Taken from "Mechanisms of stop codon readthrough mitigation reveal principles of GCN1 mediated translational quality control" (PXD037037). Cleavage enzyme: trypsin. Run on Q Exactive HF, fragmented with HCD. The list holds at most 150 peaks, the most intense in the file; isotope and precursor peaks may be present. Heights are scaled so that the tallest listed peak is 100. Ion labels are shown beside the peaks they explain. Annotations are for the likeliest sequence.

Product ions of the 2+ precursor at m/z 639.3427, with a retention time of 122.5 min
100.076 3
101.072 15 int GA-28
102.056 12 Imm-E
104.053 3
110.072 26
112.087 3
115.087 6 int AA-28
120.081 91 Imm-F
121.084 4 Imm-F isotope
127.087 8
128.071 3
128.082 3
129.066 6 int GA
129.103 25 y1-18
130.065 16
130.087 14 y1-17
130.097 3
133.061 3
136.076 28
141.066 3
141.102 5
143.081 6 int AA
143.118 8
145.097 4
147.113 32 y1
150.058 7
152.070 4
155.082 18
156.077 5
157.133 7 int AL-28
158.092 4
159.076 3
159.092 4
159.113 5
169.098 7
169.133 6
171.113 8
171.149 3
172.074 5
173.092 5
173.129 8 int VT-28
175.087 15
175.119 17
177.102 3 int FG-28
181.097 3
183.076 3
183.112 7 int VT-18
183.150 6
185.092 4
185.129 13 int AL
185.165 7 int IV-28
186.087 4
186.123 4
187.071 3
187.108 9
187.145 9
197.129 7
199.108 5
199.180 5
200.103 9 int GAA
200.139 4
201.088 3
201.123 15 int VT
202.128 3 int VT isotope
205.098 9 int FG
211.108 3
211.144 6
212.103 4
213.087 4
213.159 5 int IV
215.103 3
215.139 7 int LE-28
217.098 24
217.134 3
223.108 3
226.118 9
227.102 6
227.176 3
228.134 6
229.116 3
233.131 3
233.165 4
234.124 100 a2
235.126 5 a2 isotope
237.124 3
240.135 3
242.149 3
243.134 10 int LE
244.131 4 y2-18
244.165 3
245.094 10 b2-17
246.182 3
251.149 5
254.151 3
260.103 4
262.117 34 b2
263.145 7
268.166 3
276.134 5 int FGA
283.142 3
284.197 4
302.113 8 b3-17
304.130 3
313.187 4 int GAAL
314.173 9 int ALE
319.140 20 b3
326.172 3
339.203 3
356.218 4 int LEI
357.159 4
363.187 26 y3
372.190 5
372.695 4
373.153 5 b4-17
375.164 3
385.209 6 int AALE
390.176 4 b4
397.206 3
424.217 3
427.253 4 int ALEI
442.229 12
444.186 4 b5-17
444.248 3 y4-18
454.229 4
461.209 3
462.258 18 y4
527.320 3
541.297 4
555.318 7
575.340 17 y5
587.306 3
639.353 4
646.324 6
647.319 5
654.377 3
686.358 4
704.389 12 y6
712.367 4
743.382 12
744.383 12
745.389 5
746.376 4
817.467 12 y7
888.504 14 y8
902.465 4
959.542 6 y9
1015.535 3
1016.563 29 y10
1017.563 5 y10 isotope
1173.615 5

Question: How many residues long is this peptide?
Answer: 12 residues.

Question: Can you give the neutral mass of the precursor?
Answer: 1276.671 Da = 2 × (m/z − 1.00728).

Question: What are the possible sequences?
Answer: NFGAALEIVTDK
Probability correct: 99%